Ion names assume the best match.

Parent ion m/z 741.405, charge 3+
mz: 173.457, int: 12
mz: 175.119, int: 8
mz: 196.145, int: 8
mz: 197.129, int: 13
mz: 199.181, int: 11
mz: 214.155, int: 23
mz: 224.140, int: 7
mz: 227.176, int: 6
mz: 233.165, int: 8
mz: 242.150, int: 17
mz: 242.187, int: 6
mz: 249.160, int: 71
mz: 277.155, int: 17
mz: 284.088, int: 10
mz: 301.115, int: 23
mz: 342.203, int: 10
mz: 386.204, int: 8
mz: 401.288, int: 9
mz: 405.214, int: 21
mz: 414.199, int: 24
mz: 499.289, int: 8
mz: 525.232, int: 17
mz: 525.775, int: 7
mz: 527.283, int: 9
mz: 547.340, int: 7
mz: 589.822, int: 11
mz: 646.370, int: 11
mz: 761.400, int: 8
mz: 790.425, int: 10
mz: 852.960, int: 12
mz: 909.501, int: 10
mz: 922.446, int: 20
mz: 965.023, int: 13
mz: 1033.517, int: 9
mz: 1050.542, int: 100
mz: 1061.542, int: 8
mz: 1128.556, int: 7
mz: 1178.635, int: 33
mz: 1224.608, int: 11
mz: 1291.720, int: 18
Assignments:
547.340 → y4
790.425 → y6 +NE
1050.542 → y8 +PY
525.775 → y8²⁺
1178.635 → y9 +K
589.822 → y9²⁺
1291.720 → y10 +I
646.370 → y10²⁺
852.960 → y14²⁺
909.501 → y15²⁺ +L
277.155 → b2 +YI
405.214 → b3 +Q
1033.517 → y8-NH3
965.023 → y16-NH3²⁺
249.160 → a2
199.181 → internal II-CO
214.155 → internal IQ-CO
227.176 → internal II
242.150 → internal IQ
242.187 → internal IK
301.115 → internal GQD
342.203 → internal DII
414.199 → internal LGQD
Assignment: YIQLGQDIIKPYNEMIRK
Confidence in the match: 0.90
Backbone bonds with an ion: 8 of 17; Source protein: Autotransporter beta-domain protein (HMPREF0397_1283, D5RDJ8); Protein positions: 1940-1957

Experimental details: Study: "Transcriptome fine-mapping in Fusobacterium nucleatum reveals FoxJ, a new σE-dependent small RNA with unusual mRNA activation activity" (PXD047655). The material is from Fusobacterium nucleatum subsp. nucleatum ATCC 23726. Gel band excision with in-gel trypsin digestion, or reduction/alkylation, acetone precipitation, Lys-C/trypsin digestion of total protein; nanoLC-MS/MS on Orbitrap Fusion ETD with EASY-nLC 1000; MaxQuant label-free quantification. Sample conditions: strain: ATCC 23726; material: cells; genome: NZ_CP028109.1. For digestion, trypsin was used. Instrument and fragmentation method: Orbitrap Fusion, HCD.